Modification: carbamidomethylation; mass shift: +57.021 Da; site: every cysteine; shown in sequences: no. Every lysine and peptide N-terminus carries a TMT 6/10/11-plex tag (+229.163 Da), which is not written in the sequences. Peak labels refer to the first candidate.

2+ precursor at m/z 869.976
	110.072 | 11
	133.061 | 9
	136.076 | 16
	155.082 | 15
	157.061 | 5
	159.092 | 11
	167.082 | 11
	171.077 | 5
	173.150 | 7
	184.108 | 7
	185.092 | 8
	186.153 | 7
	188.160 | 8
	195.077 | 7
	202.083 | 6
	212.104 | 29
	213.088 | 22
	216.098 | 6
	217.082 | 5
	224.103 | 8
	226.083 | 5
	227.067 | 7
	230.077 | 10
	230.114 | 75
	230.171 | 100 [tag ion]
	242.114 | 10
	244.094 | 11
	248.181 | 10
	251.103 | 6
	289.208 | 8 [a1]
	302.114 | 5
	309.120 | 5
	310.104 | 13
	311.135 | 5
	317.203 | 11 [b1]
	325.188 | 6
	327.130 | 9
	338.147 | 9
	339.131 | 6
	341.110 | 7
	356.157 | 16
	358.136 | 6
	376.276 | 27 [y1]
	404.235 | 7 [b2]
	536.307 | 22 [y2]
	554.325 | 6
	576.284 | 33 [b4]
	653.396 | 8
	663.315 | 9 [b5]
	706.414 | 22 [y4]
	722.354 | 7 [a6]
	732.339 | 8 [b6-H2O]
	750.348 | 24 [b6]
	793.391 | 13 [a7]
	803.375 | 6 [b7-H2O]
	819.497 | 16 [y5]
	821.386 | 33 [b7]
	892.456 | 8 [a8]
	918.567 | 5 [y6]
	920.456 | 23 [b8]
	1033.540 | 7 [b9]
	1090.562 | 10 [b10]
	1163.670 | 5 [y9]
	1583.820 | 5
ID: SSGN(+0.98)SSAVLGLCK [0.99]
Modifications: deamidation on N4
Elemental formula: C67[13C]8H129N17[15N]2O25S
Monoisotopic mass: 1737.9337 Da
Share of listed intensity explained: 47%
Precursor neutral mass: 1737.937 Da
Order not fixed by the main ion series: G3-N4

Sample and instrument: Material from Mus musculus was analysed. The sample: strain: C57BL/6J; material: pancreatic islets.